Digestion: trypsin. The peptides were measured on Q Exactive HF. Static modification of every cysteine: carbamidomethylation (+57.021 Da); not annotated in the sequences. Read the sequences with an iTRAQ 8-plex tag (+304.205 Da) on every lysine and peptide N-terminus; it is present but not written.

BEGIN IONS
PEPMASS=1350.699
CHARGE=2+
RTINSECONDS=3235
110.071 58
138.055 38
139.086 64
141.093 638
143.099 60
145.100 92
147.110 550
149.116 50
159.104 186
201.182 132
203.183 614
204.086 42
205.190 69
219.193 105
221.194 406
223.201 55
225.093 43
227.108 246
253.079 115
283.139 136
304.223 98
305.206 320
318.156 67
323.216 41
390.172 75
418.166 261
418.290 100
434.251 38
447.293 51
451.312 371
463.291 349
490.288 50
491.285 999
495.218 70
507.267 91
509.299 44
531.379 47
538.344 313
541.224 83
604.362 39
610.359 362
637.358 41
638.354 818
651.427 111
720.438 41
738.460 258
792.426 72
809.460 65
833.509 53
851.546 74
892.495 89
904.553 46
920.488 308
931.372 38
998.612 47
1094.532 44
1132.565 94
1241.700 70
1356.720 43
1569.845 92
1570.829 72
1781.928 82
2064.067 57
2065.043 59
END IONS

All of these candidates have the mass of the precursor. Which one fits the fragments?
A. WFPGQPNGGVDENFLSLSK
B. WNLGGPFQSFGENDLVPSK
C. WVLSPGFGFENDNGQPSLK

WFPGQPNGGVDENFLSLSK, choice A. Compare the matched b and y ions: 13 for A, 3 for B and 3 for C.

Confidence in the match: probable
Ion assignments:
283.139  PGQ internal
451.312  y1
463.291  a1
491.285  b1
538.344  y2
610.359  a2
638.354  b2
651.427  y3
720.438  y4-H2O
738.460  y4
792.426  b4
851.546  y5
892.495  a5
920.488  b5
998.612  y6
1241.700  y8
1356.720  y9
1569.845  y12